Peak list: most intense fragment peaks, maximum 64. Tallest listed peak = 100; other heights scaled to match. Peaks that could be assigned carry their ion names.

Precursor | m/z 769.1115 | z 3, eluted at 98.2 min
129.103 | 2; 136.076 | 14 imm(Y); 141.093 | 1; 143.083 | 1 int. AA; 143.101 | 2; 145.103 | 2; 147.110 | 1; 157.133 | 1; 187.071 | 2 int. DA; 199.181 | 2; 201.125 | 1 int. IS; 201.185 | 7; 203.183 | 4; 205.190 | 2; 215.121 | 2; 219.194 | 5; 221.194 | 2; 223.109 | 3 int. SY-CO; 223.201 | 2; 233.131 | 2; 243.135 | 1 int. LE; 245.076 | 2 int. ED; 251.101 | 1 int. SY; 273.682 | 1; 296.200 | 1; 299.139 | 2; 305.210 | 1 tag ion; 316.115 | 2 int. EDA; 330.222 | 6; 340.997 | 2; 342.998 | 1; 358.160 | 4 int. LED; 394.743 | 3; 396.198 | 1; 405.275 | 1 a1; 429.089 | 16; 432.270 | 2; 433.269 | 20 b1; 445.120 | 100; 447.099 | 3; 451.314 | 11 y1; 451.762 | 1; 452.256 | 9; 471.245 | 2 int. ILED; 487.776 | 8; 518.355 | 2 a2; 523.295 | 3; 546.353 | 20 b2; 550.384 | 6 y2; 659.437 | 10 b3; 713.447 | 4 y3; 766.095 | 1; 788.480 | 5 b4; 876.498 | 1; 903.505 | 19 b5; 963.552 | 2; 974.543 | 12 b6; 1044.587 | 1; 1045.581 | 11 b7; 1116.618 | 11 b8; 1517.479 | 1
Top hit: (itraq8)-QILEDAAALISYYVK(itraq8) (0.99)
Modified residues: an iTRAQ 8-plex tag on the N-terminus and an iTRAQ 8-plex tag on K15
Elemental formula: C93[13C]14H173N23[15N]2O30
Monoisotopic mass: 2304.3191 Da
Mass error: -2.8 ppm
Matched intensity: 45%
Residues the ladder does not order: L9-Y12

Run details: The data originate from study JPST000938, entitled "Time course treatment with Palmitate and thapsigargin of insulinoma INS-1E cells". Species of origin: Rattus rattus. Proteolytic enzyme: trypsin. Instrument: LTQ Orbitrap Velos, HCD.